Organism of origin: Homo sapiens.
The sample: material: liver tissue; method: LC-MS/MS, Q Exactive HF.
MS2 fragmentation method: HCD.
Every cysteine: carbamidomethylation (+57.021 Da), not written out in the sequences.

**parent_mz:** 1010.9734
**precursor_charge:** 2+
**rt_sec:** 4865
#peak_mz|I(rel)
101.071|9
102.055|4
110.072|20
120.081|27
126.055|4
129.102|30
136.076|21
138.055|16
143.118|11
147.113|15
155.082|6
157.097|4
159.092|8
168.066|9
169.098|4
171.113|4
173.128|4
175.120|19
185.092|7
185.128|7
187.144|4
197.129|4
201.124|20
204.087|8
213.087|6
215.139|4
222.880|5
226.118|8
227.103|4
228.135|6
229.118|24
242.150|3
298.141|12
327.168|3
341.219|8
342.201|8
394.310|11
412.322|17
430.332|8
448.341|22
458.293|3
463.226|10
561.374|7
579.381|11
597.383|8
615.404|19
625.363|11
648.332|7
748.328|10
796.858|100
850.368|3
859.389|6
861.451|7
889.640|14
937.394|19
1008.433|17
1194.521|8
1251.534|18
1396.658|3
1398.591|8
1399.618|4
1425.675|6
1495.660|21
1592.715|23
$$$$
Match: N(+0.98)LLSPPFGWASGSQDSNSR
Estimated probability: 0.95
Formula: C87H129N25O31 | Calculated monoisotopic mass: 2019.9286 Da | Intensity explained: 49% | Bond coverage: 12 of 18 | Measured neutral mass: 2019.932 Da | Stretches of unproven order: N1-L2, G12-D15, S16-S18
Fragment matches: [(101.071, "imm Q"), (120.081, "imm F"), (157.097, "internal SP-28"), (159.092, "imm W"), (175.120, "y1"), (185.092, "internal SP"), (201.124, "a2"), (229.118, "b2"), (342.201, "b3"), (463.226, "y4"), (748.328, "y14^2"), (796.858, "y15^2"), (850.368, "y8"), (937.394, "y9"), (1008.433, "y10"), (1194.521, "y11"), (1251.534, "y12"), (1398.591, "y13"), (1425.675, "b14-18"), (1495.660, "y14"), (1592.715, "y15")]